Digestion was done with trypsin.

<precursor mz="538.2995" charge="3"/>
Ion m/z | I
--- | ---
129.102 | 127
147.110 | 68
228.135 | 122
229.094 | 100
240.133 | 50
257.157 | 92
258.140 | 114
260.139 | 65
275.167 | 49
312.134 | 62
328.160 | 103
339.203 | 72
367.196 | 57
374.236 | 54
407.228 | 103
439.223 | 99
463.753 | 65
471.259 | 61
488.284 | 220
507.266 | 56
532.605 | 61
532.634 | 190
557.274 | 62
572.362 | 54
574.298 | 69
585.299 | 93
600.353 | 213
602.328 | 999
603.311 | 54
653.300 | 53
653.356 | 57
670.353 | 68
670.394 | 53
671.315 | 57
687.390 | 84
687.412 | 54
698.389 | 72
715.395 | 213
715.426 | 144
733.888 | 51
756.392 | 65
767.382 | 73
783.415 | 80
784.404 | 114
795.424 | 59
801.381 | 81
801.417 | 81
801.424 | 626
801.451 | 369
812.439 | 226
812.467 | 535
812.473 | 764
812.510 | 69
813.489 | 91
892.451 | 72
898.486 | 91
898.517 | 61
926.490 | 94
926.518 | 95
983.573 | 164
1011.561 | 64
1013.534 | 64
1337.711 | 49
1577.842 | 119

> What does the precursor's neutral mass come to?
1611.877 Da, i.e. (m/z − 1.00728) × 3.

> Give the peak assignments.
y1+ = 147.110 | y2+ = 275.167 | y3+ = 374.236 | y4+ = 488.284 | y5+ = 602.328 | y7+ = 812.467 | y8+ = 926.518 | y8++ = 463.753 | y9+ = 1013.534 | y9++ = 507.266 | b2+ = 260.139 | b5+ = 600.353 | b6+ = 687.390 | b7+ = 801.424 | b8+ = 898.486 | b9+ = 1011.561 | b13++ = 733.888 | y1-H2O+ = 129.102 | y2-NH3+ = 258.140 | y4-NH3+ = 471.259 | y5-NH3+ = 585.299 | y6-NH3+ = 698.389 | y7-NH3+ = 795.424 | b6-NH3+ = 670.353 | b7-H2O+ = 783.415 | b7-NH3+ = 784.404 | precursor-NH3+++ = 532.634 | internal LN = 228.135 | internal NN = 229.094 | internal NNV = 328.160

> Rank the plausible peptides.
#1 MKLNISNPLNNVQK [99%]